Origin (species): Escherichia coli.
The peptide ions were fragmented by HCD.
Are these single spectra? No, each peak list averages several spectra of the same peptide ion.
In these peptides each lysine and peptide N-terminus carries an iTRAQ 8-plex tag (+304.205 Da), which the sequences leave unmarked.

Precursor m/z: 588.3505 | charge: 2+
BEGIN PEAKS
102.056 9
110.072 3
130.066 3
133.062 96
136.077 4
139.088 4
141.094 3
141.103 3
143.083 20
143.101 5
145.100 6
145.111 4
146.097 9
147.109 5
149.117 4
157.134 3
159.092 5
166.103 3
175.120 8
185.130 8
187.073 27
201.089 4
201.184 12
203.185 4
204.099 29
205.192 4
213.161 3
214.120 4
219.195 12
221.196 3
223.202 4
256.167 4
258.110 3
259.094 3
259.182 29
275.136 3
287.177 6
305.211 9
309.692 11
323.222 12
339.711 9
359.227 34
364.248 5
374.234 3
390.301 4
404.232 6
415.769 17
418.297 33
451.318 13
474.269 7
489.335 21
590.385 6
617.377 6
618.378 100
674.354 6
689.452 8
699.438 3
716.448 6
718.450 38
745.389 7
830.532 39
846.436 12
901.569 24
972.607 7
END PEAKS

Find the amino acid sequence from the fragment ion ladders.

The neutral mass of the precursor (m/z 588.3505, 2+) is 1174.686 Da.

The y ladder begins at 19.018 (water plus a proton) and is read from the C-terminus:
y1 133.062: +114.044 = N
y2 204.099: +71.037 = A
y3 275.136: +71.037 = A
Whole peptide (MH+) minus the last y ion: 900.56 = an open gap

The b series is read from the N-terminus and starts from a proton (1.007):
b1 418.297: +417.290 = L/I with the terminal +304.21
b2 489.335: +71.038 = A
b3 618.378: +129.043 = E
b5 830.532: +212.154 = tentatively L/I + V, order unknown
b6 901.569: +71.037 = A
b7 972.607: +71.038 = A
The gap from the last b ion to the whole peptide (MH+, less water) is 185.08, which corresponds to tentatively A + N, or G + Q, order unknown

Together the steps give LAE[212.154 Da]AAAN, with each open stretch written as its mass. Mass does not tell L from I, so L stands for either.

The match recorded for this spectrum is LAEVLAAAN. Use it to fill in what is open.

VL accounts for the 212.154 gap (calc. 212.152).
Calculated mass 1174.686 Da; observed 1174.686 Da.

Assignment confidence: 99%
Peaks accounted for: {"b3": 618.378, "y1": 133.062, "b5": 830.532, "b1": 418.297, "y2": 204.099, "y2-NH3": 187.073, "b6": 901.569, "b2": 489.335, "int AA": 143.083, "immonium E": 102.056, "intact tag": 305.211, "int LA": 185.130, "b7": 972.607, "a3": 590.385, "int LAA": 256.167, "int AAA": 214.120, "a1": 390.301, "int AE": 201.089, "y3": 275.136, "int LA-CO": 157.134, "y3-NH3": 258.110, "b4-H2O": 699.438, "int VL": 213.161}